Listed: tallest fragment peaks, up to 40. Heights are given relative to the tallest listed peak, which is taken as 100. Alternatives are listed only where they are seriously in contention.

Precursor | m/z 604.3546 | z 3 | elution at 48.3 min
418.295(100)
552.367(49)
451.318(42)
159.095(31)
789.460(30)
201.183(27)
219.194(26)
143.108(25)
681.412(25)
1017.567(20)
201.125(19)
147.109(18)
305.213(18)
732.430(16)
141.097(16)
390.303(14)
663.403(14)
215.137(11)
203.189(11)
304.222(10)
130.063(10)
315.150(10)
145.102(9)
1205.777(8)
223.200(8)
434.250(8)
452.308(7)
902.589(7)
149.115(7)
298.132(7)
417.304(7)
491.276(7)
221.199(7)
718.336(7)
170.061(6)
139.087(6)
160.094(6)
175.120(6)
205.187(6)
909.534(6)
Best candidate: (itraq8)-IWQGIDIETK(itraq8)
Chance of being right: 99%
Chemical formula: C69[13C]14H135N19[15N]2O23; Monoisotopic mass: 1810.0450 Da; Bond coverage: 8 of 9; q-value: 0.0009; Protein's organism: Homo sapiens; Neutral mass: 1810.042 Da
What each peak is:
418.295(100) "b1"
552.367(49) "y2"
451.318(42) "y1"
159.095(31) "?"
789.460(30) "b4"
201.183(27) "?"
219.194(26) "?"
143.108(25) "?"
681.412(25) "y3"
1017.567(20) "b6"
201.125(19) "?"
147.109(18) "?"
305.213(18) "cleaved tag"
732.430(16) "b3"
141.097(16) "?"
390.303(14) "a1"
663.403(14) "y3-18"
215.137(11) "?"
203.189(11) "?"
304.222(10) "?"
130.063(10) "?"
315.150(10) "?"
145.102(9) "?"
1205.777(8) "?"
223.200(8) "?"
434.250(8) "?"
452.308(7) "?"
902.589(7) "?"
149.115(7) "?"
298.132(7) "?"
417.304(7) "?"
491.276(7) "?"
221.199(7) "?"
718.336(7) "?"
170.061(6) "?"
139.087(6) "?"
160.094(6) "?"
175.120(6) "?"
205.187(6) "?"
909.534(6) "y5"

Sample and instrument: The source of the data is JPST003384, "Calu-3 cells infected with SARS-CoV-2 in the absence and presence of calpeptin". Species of origin: Homo sapiens. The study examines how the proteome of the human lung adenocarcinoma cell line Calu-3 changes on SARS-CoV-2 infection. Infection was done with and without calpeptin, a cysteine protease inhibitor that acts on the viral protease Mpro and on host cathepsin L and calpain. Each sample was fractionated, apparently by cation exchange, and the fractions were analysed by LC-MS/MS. Sample conditions: strain: Calu-3; material: cells. Digestion enzyme: trypsin. The data come from TripleTOF 5600.